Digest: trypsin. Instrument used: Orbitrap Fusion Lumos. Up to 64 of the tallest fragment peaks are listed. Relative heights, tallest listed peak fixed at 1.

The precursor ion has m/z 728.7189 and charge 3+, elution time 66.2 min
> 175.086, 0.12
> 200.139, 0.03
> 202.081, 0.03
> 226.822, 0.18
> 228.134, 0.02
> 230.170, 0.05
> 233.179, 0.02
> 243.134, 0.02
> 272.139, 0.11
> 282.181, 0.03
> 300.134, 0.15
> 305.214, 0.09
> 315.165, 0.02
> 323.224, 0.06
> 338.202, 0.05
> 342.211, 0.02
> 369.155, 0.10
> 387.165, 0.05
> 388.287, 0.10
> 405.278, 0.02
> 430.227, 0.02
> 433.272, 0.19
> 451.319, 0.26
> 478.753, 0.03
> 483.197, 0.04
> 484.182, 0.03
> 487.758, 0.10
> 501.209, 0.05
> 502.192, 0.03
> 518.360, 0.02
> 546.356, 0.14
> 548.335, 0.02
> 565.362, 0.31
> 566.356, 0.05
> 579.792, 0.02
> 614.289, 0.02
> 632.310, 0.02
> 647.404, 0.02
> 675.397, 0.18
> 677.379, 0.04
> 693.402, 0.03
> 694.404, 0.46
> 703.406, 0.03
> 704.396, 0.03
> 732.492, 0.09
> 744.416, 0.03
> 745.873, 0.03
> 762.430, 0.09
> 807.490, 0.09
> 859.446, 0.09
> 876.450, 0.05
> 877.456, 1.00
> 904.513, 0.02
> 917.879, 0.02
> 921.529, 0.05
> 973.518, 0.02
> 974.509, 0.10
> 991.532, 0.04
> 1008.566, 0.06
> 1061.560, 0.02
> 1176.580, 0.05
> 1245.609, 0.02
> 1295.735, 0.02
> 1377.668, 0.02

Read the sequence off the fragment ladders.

The neutral mass is 2183.135 Da for the 3+ precursor at m/z 728.7189.

Reading from the C-terminal end, the y series starts at water plus a proton (19.018):
y1 451.319: +432.301 = K(+304.21)
y2 565.362: +114.043 = N
y3 694.404: +129.042 = E
y4 807.490: +113.086 = L/I
y5 921.529: +114.039 = N
y6 1008.566: +87.037 = S
Between the last y ion and the whole peptide (MH+): 1175.58 = a stretch that the mass alone does not identify

For the b series, read from the N-terminus and start from a proton (1.007):
b1 433.272: +432.265 = Q with the terminal +304.21
b2 546.356: +113.084 = L/I
b3 675.397: +129.041 = E
b4 762.430: +87.033 = S
b5 877.456: +115.026 = D
b6 974.509: +97.053 = P
b 1176.580: +202.071 = a gap that may be A + M, or C + V, or D + S (this step gives no order)
b 1377.668: +201.088 = a gap that may be N + S (this step gives no order)

Combined: (+304.21)-QLESDP<202.071>SNLENK(+304.21). These steps give only the mass of each gap. L = Leu or Ile.

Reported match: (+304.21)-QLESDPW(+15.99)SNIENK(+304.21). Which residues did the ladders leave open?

202.071 Da is W(+15.99), whose residues add up to 202.074.
Its calculated mass is 2183.136 Da, and the precursor gives 2183.135.

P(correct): 90%
Peak labels:
877.456,b5
694.404,y3
565.362,y2
451.319,y1
433.272,b1
675.397,b3
300.134,int PW(+15.99)
546.356,b2
272.139,int PW(+15.99)-CO
974.509,b6
369.155,int PW(+15.99)S-H2O
762.430,b4
807.490,y4
859.446,b5-H2O
305.214,cleaved tag
1008.566,y6
501.209,int PW(+15.99)SN
921.529,y5
387.165,int PW(+15.99)S
1176.580,b7
677.379,y3-NH3
991.532,y6-NH3
202.081,int SN
502.192,int SDPW(+15.99)
200.139,int NI-CO
744.416,b4-H2O
614.289,int PW(+15.99)SNI
548.335,y2-NH3
228.134,int NI
904.513,y5-NH3
1377.668,b9
405.278,a1
315.165,int SNI
647.404,a3
1245.609,b8-H2O
518.360,a2
243.134,int LE